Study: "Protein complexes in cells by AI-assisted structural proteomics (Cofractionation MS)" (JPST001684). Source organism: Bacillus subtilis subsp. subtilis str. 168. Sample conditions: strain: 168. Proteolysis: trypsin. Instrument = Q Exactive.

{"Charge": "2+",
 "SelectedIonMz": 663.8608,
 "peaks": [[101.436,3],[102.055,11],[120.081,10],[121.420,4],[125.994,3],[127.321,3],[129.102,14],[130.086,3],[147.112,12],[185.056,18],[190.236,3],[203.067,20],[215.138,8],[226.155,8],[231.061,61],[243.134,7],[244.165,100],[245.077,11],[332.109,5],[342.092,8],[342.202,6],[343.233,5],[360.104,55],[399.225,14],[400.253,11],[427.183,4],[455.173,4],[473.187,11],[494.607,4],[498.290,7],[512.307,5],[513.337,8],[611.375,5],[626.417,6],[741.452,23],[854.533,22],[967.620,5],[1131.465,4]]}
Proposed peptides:
1. DDELLDILGVPK (confidence 99%)
Bonds covered: 10 of 11
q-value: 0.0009
Protein match: Glycerol kinase (glpK, P18157)
Residues: 199-210
Taxon: Bacillus subtilis
Measured neutral mass: 1325.707 Da
Termini: one end was not made by the enzyme
Stretches of unproven order: none
Annotated peaks:
102.06	E immonium
129.10	y1-H2O
130.09	y1-NH3
147.11	y1
203.07	a2
215.14	internal EL-CO
226.16	y2-H2O
231.06	b2
243.13	internal EL
244.17	y2
245.08	internal DE
332.11	a3
342.09	b3-H2O
342.20	internal LLD
343.23	y3
360.10	b3
399.23	internal DILG
400.25	y4
455.17	b4-H2O
473.19	b4
513.34	y5
626.42	y6
741.45	y7
854.53	y8
967.62	y9